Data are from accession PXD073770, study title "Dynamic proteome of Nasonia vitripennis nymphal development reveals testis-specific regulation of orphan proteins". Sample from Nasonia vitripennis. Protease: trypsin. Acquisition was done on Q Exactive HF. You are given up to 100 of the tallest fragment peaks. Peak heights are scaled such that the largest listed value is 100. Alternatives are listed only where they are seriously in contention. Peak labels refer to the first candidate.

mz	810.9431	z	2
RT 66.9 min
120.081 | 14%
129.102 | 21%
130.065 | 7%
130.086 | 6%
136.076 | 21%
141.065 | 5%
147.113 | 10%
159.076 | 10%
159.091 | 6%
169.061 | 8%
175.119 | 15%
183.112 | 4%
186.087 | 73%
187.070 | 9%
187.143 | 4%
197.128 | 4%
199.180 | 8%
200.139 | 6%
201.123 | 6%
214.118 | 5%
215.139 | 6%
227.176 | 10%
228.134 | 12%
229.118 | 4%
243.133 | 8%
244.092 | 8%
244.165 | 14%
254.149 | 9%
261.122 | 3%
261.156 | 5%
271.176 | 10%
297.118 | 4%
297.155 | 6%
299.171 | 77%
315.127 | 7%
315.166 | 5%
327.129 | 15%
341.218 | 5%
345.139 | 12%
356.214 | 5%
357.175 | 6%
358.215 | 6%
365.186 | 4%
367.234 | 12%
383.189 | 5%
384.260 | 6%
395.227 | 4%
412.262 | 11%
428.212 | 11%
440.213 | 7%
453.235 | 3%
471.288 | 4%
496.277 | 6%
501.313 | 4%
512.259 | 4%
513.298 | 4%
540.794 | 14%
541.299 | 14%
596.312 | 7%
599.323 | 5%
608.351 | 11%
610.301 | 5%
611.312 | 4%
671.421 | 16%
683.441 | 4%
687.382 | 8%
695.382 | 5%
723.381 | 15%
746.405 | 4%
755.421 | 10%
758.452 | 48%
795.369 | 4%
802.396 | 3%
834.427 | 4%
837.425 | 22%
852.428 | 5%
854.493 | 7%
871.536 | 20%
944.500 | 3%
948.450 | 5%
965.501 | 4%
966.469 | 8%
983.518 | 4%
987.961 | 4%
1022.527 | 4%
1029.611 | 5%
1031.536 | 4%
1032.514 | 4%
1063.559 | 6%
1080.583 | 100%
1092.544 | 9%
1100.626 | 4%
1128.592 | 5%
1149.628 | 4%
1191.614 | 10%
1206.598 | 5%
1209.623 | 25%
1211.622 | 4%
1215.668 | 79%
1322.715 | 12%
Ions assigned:
120.08	Imm-F
129.10	y1-H2O
130.09	y1-NH3
147.11	y1
169.06	b2-NH3
186.09	b2
199.18	internal LL-CO
200.14	internal NL-CO
201.12	internal EV-CO
215.14	internal LE-CO
227.18	internal LL
228.13	internal NL
229.12	internal EV
243.13	internal LE
244.17	y2
271.18	a3
299.17	b3
341.22	internal NLL
384.26	a4
395.23	b4-NH3
412.26	b4
471.29	y4
512.26	internal FHLN
540.79	y9^2+
541.30	b5
596.31	y10-H2O^2+
608.35	y5
610.30	internal PEVFH
723.38	internal PEVFHL
755.42	y6
854.49	y7
983.52	y8
1063.56	y9-NH3
1080.58	y9
1191.61	y10-H2O
1209.62	y10
1322.72	y11
Assignment: ANLLEPEVFHLNPK
How sure: very strong
PTMs: none
Molecular formula: C75H117N19O21
Calculated monoisotopic mass: 1619.8671 Da
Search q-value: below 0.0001
Stretches of unproven order: A1-N2, L11-N12